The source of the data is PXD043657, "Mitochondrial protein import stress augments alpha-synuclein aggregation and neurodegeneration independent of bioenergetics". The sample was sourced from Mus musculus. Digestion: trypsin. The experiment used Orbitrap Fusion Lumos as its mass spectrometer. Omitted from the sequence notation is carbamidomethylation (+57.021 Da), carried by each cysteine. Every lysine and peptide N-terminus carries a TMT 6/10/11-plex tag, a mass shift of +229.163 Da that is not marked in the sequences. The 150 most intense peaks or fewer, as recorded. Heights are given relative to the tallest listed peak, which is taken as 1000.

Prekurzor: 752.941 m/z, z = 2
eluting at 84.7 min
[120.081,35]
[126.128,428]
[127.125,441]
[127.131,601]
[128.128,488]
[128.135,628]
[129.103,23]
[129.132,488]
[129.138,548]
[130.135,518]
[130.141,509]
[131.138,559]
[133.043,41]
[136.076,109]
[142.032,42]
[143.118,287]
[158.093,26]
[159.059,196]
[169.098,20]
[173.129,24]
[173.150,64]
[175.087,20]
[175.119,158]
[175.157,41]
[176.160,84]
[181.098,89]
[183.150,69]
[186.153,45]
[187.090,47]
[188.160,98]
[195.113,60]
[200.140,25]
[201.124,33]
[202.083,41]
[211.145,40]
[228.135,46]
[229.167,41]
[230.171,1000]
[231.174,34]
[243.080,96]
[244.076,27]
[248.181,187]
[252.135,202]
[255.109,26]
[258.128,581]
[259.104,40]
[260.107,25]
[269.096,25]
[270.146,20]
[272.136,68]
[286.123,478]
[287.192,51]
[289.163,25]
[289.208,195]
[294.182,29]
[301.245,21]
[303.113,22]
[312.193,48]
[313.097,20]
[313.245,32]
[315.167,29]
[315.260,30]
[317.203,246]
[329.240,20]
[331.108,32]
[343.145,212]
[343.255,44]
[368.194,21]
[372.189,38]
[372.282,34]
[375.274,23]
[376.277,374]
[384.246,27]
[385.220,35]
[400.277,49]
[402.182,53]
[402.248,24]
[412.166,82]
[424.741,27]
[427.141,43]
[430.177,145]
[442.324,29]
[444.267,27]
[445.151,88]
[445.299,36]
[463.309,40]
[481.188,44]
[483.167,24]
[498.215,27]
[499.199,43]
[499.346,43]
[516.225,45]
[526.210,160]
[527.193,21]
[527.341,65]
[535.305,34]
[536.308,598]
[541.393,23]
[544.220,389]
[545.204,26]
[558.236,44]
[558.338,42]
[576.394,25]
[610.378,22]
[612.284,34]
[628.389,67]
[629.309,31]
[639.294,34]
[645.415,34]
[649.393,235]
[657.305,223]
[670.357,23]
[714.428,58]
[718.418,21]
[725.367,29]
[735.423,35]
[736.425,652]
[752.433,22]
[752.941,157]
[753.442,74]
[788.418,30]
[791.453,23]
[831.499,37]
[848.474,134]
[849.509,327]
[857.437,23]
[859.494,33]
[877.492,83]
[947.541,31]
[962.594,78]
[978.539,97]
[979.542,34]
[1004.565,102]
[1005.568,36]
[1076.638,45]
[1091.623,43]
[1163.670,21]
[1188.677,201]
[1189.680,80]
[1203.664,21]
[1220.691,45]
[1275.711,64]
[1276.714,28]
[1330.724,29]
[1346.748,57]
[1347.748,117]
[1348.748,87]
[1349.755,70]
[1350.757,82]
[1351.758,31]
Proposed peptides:
#1 SPLTYGVGVLNR, probability 0.99
Modifications: only the fixed ones
Share of listed intensity explained: 48%
Bond coverage: 11 of 11
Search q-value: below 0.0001
Precursor neutral mass: 1503.867 Da
Order not fixed by the main ion series: none
Fragment matches:
mz,ion
175.119,y1
289.163,y2
402.248,y3
558.338,y5
714.428,y7
877.492,y8
978.539,y9
1091.623,y10
1188.677,y11
317.203,b1
527.341,b3
628.389,b4
791.453,b5
848.474,b6
947.541,b7
1004.565,b8
158.093,y1-NH3
272.136,y2-NH3
385.220,y3-NH3
610.378,b4-H2O
289.208,a1
499.346,a3
752.941,parent(2+)
136.076,imm. Y
230.171,whole tag
126.128,reporter
127.125,reporter
127.131,reporter
128.128,reporter
128.135,reporter
129.132,reporter
129.138,reporter
130.135,reporter
130.141,reporter
131.138,reporter
231.174,whole tag isotope
753.442,parent(2+) isotope
979.542,y9 isotope
1005.568,b8 isotope
1189.680,y11 isotope